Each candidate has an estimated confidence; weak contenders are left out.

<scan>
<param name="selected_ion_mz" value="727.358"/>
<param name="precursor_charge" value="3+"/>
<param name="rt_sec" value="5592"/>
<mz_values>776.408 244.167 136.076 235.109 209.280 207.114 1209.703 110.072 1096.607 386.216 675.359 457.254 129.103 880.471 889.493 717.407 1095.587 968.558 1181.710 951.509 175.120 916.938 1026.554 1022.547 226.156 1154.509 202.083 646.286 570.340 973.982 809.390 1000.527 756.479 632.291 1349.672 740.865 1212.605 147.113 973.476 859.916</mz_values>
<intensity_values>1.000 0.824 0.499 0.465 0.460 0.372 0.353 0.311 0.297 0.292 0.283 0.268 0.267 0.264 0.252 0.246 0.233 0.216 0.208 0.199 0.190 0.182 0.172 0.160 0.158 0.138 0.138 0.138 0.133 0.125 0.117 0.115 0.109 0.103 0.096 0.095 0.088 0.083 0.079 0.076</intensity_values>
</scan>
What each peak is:
| m/z | ion |
|---|---|
| 110.07 | immonium H |
| 136.08 | immonium Y |
| 175.12 | y(1)+ |
| 207.11 | a(2)+ |
| 235.11 | b(2)+ |
| 457.25 | y(3)-NH3+ |
| 646.29 | b(11)++ |
| 675.36 | y(6)+ |
| 740.87 | y(13)++ |
| 776.41 | y(7)+ |
| 809.39 | y(14)++ |
| 859.92 | y(15)++ |
| 889.49 | y(8)+ |
| 916.94 | y(16)++ |
| 973.48 | y(17)++ |
| 973.98 | y(17)++ isotope |
| 1026.55 | y(9)+ |
| 1154.51 | b(10)+ |
| 1212.61 | y(11)+ |
| 1349.67 | y(12)+ |
Suggested sequence: YAINTHMHADHITGSGWLR [near certain, 99%]
Chemical formula: C96H142N30O27S
Calculated monoisotopic mass: 2179.0381 Da
Intensity explained: 50%
Backbone bonds with an ion: 12 of 18
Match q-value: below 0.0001
Residues the ladder does not order: Y1-A2, A9-D10, G14-L18
Probably co-isolated: NSNDAAYFLAPNR/2 at m/z 726.85, with b(2)+ 202.08, y(3)+ 386.22, y(5)+ 570.34, y(6)+ 717.41, y(7)+ 880.47, y(8)+ 951.51, y(9)+ 1022.55

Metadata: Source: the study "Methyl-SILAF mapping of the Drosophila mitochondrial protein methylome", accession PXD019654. Sample: Drosophila melanogaster. Digestion enzyme: trypsin. Fragmentation by HCD.